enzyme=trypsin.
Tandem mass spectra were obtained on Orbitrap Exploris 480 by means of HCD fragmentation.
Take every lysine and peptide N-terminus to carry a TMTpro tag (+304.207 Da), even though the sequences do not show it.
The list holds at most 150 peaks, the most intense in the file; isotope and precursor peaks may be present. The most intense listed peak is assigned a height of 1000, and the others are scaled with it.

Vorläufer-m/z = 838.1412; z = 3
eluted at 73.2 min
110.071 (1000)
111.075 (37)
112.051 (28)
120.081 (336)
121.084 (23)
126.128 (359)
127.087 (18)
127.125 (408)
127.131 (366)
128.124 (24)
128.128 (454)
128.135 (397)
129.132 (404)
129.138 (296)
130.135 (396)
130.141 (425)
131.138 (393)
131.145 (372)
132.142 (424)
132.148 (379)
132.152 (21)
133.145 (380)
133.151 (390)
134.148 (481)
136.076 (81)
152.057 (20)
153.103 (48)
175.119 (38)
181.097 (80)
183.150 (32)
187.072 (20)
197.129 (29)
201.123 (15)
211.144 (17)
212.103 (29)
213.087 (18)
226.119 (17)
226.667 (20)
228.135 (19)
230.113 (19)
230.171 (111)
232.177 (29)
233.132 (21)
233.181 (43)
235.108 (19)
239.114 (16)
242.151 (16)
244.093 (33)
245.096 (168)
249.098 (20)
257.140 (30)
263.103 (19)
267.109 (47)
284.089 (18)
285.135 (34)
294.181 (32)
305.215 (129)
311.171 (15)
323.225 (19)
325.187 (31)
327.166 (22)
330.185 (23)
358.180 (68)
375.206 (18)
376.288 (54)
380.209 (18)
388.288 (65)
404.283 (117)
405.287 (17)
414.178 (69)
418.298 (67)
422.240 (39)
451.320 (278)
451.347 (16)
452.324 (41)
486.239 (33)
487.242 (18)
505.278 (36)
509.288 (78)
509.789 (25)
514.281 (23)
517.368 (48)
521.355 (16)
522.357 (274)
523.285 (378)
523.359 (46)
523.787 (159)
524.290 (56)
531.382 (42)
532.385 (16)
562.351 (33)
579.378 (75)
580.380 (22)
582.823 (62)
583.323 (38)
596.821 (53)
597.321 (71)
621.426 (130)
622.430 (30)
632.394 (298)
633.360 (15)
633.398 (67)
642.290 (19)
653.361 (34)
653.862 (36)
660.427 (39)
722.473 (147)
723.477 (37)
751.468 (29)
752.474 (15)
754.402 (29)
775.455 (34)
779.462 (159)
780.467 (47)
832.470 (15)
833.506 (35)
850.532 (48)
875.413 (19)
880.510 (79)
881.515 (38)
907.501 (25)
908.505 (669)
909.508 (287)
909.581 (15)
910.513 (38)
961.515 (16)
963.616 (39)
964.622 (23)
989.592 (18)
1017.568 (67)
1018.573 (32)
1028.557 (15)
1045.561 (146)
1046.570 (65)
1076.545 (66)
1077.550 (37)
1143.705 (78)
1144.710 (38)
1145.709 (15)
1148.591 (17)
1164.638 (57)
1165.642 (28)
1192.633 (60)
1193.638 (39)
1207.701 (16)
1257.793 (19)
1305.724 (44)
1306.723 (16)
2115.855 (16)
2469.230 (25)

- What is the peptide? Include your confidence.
  1. VLDFEHFLPM[Oxidation]LQTVAK (99%)

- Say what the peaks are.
  110.07,imm(H)
908.51,b5
134.15,reporter
128.13,reporter
130.14,reporter
132.14,reporter
127.13,reporter
129.13,reporter
128.14,reporter
130.14,reporter
131.14,reporter
133.15,reporter
133.15,reporter
132.15,reporter
523.29,b6^2
131.15,reporter
127.13,reporter
126.13,reporter
120.08,imm(F)
632.39,b3
129.14,reporter
909.51,b5+i
451.32,y1
522.36,y2
245.10,internal PM[Oxidation]
779.46,b4
523.79,b6^2+i
722.47,y4
1045.56,b6
621.43,y3
305.22,cleaved tag
404.28,b1
880.51,a5
1143.71,y8-64
597.32,b7^2+i
414.18,internal FEH
358.18,internal LPM[Oxidation]
1017.57,a6
633.40,b3+i
1046.57,b6+i
1192.63,b7
1164.64,a7
524.29,b6^2+2i
376.29,a1
596.82,b7^2
850.53,y5
517.37,b2
267.11,internal EH
780.47,b4+i
523.36,y2+i
1305.72,b8
452.32,y1+i
963.62,y6
1193.64,b7+i
910.51,b5+2i
1144.71,y8-64+i
881.52,a5+i
723.48,y4+i
111.08,imm(H)+i
653.86,b8^2+i
833.51,y5-17
653.36,b8^2
285.14,internal HF
486.24,internal PM[Oxidation]LQ
183.15,internal LP-28
1018.57,a6+i
622.43,y3+i
257.14,internal HF-28
212.10,internal QT-18
751.47,a4
1165.64,a7+i
128.12,reporter
121.08,imm(F)+i
514.28,b6-18^2
964.62,y6+i
132.15,reporter
249.10,internal EH-18
235.11,internal DF-28
263.10,internal DF
230.11,internal QT
487.24,internal PM[Oxidation]LQ+i
211.14,internal LP
405.29,b1+i
1207.70,y8
239.11,internal EH-28
242.15,internal LQ
1306.72,b8+i
201.12,internal TV
1145.71,y8-64+2i
752.47,a4+i
832.47,precursor-17^3

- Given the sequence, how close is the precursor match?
  From the calculated m/z, 838.1425, an error of -1.5 ppm follows.

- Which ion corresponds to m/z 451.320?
  The identity of the m/z 451.320 peak is y1: the last residue (K), charge 1+.

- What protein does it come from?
  Myosin light polypeptide 6 (MYL6, P60660), residues 64 to 79.